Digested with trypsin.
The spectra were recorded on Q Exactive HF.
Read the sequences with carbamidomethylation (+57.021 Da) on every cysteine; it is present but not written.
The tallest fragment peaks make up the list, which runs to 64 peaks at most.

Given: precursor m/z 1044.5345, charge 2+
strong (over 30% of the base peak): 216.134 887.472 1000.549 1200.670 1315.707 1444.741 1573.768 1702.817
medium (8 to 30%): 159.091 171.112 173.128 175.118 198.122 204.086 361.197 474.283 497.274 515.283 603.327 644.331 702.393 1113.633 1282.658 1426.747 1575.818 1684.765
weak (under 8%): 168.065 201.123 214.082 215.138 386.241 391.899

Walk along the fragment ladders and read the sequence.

With a charge of 2+, the precursor at m/z 1044.5345 amounts to 2087.054 Da as a neutral molecule.

y series (read from the C-terminus; start 19.018, water plus a proton):
y1 175.118: +156.100 = R
y2 361.197: +186.079 = W
y3 474.283: +113.086 = L/I
y4 603.327: +129.044 = E
y5 702.393: +99.066 = V
y7 887.472: +185.079 = a gap that could be A + N, or G + Q
y8 1000.549: +113.077 = L/I
y9 1113.633: +113.084 = L/I
y10 1200.670: +87.037 = S
y11 1315.707: +115.037 = D
y12 1444.741: +129.034 = E
y13 1573.768: +129.027 = E
y14 1702.817: +129.049 = E
Intact peptide (MH+) less the final y ion: 385.24 = an unread stretch

b series read N-terminus first; origin at a proton (1.007):
b2 171.112: +170.105 = a gap that could be A + V, or G + L/I
b4 386.241: +215.129 = a gap that could be K + S
b5 515.283: +129.042 = E
b6 644.331: +129.048 = E

These steps get as far as <gap 170.105><gap 215.129>EEEDSLL<gap 185.079>VELWR, leaving the gaps open. L stands for leucine or isoleucine, which have the same mass.

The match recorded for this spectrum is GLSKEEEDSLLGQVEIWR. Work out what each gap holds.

Gap 170.105 -> GL (170.106)
Gap 215.129 -> SK (215.127)
Gap 185.079 -> GQ (185.080)
Total: 2087.053 Da calculated, 2087.054 Da from the precursor.

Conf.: 0.99
Peak assignments: 159.091 [imm W] | 171.112 [b2] | 173.128 [int LS-CO] | 175.118 [y1] | 198.122 [int SK-H2O] | 201.123 [int LS] | 216.134 [int SK] | 361.197 [y2] | 386.241 [b4] | 474.283 [y3] | 497.274 [b5-H2O] | 515.283 [b5] | 603.327 [y4] | 644.331 [b6] | 702.393 [y5] | 887.472 [y7] | 1000.549 [y8] | 1113.633 [y9] | 1200.670 [y10] | 1315.707 [y11] | 1426.747 [y12-H2O] | 1444.741 [y12] | 1573.768 [y13] | 1702.817 [y14]